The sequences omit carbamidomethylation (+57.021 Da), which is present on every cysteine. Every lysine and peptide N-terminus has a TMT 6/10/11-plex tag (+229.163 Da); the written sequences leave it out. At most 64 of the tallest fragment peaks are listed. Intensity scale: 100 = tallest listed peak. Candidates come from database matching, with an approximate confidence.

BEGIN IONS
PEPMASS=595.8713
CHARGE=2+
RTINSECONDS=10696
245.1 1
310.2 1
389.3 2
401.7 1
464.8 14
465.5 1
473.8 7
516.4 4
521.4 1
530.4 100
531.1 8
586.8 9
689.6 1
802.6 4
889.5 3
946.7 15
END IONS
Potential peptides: {"FLAGALSGIL": "probable, 90%"}
Formula: C54[13C]4H96N11[15N]O14; Intensity explained: 20%; Backbone bonds with an ion: 4 of 9; Source protein: Membrane carrier 1 (PAPYR_10343, B0F463); Position in protein: 96-105; Species: Paratrimastix pyriformis; Specificity: one end was not made by the enzyme
Interpreted peaks:
389.3: y4
689.6: b5
802.6: b6
889.5: b7
946.7: b8
586.8: prec-H2O(2+)

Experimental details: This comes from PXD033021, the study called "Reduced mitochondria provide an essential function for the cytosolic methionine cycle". The sample comes from Paratrimastix pyriformis. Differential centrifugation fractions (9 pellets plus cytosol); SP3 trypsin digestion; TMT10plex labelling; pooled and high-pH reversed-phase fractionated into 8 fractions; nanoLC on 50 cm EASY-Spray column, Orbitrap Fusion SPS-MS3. Sample conditions: material: cells; tmt channels: differential centrifugation subcellular fractions (LOPIT). enzyme=trypsin. Mass spectrometer Orbitrap Fusion, fragmentation CID. Fragment masses are of low resolution, good to about 0.5 m/z.